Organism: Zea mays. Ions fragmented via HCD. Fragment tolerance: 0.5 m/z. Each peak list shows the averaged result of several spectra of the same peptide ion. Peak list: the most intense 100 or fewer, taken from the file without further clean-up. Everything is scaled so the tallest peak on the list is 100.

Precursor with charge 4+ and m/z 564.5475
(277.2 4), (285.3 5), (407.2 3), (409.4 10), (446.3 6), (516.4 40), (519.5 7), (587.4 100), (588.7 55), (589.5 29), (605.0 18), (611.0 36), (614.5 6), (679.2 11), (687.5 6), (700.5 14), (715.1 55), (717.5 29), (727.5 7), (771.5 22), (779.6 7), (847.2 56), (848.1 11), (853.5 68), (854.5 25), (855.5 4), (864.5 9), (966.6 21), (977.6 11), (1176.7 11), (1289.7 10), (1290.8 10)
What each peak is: 516.4 y5, 519.5 y14³⁺, 587.4 y6, 588.7 b10²⁺, 605.0 y11²⁺, 611.0 y16³⁺, 700.5 b6, 715.1 y19³⁺, 771.5 b7, 847.2 y15²⁺, 853.5 y8, 854.5 y8 isotope, 966.6 y9, 1176.7 b10, 1289.7 b11
ID: [Acetyl]-AAQLHHALYELLHEAAAAQR
Posterior probability: 99%
Mods: acetylation on the N-terminus | Molecular formula: C100H155N31O29 | Calculated mass: 2254.1607 Da | Bond coverage: 11 of 19 | Species: Zea mays | Order not fixed by the main ion series: A2-L4, L8-Y9, H13-E14, A16-R20